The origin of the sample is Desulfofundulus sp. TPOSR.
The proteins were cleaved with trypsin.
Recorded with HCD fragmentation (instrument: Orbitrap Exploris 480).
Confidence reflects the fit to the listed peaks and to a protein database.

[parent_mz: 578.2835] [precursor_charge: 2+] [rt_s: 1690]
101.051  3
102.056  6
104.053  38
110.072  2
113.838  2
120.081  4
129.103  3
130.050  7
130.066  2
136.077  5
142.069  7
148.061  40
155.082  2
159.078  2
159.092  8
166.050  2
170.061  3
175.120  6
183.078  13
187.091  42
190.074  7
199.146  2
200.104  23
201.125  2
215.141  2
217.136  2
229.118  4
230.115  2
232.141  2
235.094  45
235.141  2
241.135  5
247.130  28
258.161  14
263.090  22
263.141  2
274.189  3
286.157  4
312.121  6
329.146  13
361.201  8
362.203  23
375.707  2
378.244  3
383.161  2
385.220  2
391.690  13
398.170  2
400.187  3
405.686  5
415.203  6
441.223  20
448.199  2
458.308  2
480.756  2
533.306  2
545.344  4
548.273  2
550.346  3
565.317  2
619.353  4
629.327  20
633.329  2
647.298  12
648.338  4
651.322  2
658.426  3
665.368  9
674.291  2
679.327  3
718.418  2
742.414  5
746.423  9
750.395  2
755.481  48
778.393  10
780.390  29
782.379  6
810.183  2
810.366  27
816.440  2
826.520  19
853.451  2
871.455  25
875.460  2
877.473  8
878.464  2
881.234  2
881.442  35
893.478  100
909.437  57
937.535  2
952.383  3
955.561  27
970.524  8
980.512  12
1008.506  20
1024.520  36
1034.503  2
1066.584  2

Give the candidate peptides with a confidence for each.
MMIDRYVVE
Confidence: very high
Other candidates: none

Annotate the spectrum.
893.478 = y7 | 909.437 = b7 | 235.094 = a2 | 148.061 = y1 | 104.053 = immonium M | 1024.520 = y8 | 881.442 = a7 | 780.390 = y6 | 247.130 = y2 | 810.366 = b6 | 263.090 = b2 | 1008.506 = b8 | 980.512 = a8 | 647.298 = b5 | 665.368 = y5 | 130.050 = y1-H2O | 102.056 = immonium E | 405.686 = b6(2+) | 136.077 = immonium Y | 648.338 = y5-NH3 | 229.118 = y2-H2O | 385.220 = int(IDR) | 199.146 = int(VV) | 875.460 = y7-H2O | 263.141 = int(YV)

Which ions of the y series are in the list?
y1, y2, y5, y6, y7 and y8.

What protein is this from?
Dissimilatory-type sulfite reductase subunit alpha (dsrA, A0A6N7IRH1, Desulfofundulus thermobenzoicus), residues 75 to 83 (shared; other genes: 1).